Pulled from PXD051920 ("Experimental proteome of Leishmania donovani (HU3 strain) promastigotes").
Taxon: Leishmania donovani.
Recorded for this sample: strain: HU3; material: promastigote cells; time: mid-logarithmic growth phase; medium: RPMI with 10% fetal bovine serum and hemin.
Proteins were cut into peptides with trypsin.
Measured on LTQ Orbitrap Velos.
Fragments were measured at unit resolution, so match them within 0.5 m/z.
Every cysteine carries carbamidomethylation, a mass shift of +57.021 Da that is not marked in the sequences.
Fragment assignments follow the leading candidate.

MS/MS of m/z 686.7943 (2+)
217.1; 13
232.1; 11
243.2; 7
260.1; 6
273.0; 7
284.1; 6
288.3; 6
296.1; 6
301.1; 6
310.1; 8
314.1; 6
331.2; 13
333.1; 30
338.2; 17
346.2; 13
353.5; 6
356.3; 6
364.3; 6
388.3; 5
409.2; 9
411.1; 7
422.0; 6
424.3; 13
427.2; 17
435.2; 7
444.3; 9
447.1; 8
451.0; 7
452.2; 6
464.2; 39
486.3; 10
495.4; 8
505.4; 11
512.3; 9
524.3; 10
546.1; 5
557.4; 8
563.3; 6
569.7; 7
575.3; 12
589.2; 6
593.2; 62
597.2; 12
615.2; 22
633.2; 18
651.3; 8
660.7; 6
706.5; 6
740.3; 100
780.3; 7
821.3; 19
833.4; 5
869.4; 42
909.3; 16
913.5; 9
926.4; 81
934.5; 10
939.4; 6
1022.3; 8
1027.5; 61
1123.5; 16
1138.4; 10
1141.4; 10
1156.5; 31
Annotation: y2 at 232.1; y3 at 333.1; y4 at 464.2; y5 at 593.2; y6 at 740.3; y7 at 869.4; y7²⁺ at 435.2; y8 at 926.4; y9 at 1027.5; y10 at 1156.5; b2 at 217.1; b3 at 346.2; b4 at 447.1; b6 at 633.2; b7 at 780.3; b8 at 909.3; b10 at 1141.4; y5-H2O at 575.3; y9-H2O²⁺ at 505.4; y10-H2O at 1138.4; b5-H2O at 486.3; b6-H2O at 615.2; b9-H2O at 1022.3; b10-H2O at 1123.5
Candidates:
1) SEETGEFEMTGR | 99%
Formula: C55H85N15O24S | Precursor mass error: +9.3 ppm | Cleavages seen: 9 of 11 | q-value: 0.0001 | Observed mass: 1371.574 Da